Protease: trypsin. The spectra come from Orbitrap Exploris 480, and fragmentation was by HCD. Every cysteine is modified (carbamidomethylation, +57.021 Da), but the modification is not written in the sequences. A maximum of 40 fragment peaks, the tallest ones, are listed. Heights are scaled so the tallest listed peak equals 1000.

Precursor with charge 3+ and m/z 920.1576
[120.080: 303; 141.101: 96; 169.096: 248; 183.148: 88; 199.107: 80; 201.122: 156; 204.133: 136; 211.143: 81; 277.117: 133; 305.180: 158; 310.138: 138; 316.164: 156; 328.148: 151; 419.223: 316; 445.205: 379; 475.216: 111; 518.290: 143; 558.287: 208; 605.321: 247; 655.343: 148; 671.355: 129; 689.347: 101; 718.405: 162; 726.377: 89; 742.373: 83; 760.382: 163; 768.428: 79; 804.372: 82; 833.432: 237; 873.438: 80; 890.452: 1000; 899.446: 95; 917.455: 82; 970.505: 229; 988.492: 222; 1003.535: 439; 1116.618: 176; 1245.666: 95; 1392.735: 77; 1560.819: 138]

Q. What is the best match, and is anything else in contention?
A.
* DLPTEFTLAPLPAFELIGDLSVNTGK (99%)

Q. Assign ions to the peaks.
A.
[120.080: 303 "Imm-F"; 141.101: 96 "internal AP-CO"; 169.096: 248 "internal AP"; 183.148: 88 "internal LP-CO"; 199.107: 80 "internal PT"; 201.122: 156 "a(2)"; 204.133: 136 "y(2)"; 211.143: 81 "internal LP"; 277.117: 133 "internal EF"; 305.180: 158 "y(3)"; 310.138: 138 "internal PTE-H2O"; 316.164: 156 "internal PAF"; 328.148: 151 "internal PTE"; 419.223: 316 "y(4)"; 445.205: 379 "internal PAFE"; 475.216: 111 "internal PTEF"; 518.290: 143 "y(5)"; 558.287: 208 "internal PAFEL"; 605.321: 247 "y(6)"; 655.343: 148 "internal PLPAFE"; 671.355: 129 "unknown"; 689.347: 101 "internal PTEFTL"; 718.405: 162 "y(7)"; 726.377: 89 "unknown"; 742.373: 83 "unknown"; 760.382: 163 "unknown"; 768.428: 79 "unknown"; 804.372: 82 "b(7)"; 833.432: 237 "y(8)"; 873.438: 80 "unknown"; 890.452: 1000 "y(9)"; 899.446: 95 "b(8)-H2O"; 917.455: 82 "b(8)"; 970.505: 229 "unknown"; 988.492: 222 "b(9)"; 1003.535: 439 "y(10)"; 1116.618: 176 "y(11)"; 1245.666: 95 "y(12)"; 1392.735: 77 "y(13)"; 1560.819: 138 "y(15)"]